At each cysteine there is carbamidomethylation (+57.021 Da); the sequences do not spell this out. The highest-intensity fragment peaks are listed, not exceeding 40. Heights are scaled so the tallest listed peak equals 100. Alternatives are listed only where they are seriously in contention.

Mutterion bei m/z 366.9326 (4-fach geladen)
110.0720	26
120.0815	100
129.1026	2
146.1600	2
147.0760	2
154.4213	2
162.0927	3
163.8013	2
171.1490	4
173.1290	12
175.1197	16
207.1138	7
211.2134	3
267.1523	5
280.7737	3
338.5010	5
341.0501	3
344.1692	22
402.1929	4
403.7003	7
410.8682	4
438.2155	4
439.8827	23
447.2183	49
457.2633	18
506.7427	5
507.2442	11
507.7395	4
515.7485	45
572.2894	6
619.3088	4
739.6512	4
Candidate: FSSLHSGSEAMRR
Conf.: almost certain, 99%
Matched intensity: 79% | Bonds covered: 8 of 12 | From protein: POU domain, class 4, transcription factor 3 (POU4F3, Q15319) | Residues: 21-33 | Measured neutral mass: 1463.701 Da | Stretches of unproven order: S3-L4, G7-S8, A10-R12
Assigned peaks: 110.0720 -> immonium H, 120.0815 -> immonium F, 175.1197 -> y(1), 207.1138 -> a(2), 267.1523 -> y(4)++, 344.1692 -> y(9)+++, 402.1929 -> b(8)++, 403.7003 -> y(7)++, 410.8682 -> y(11)+++, 438.2155 -> y(8)-H2O++, 439.8827 -> y(12)+++, 447.2183 -> y(8)++, 506.7427 -> y(9)-H2O++, 515.7485 -> y(9)++, 572.2894 -> b(5)

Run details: The sample comes from Homo sapiens. For digestion, trypsin was used. Fragmentation was done with HCD.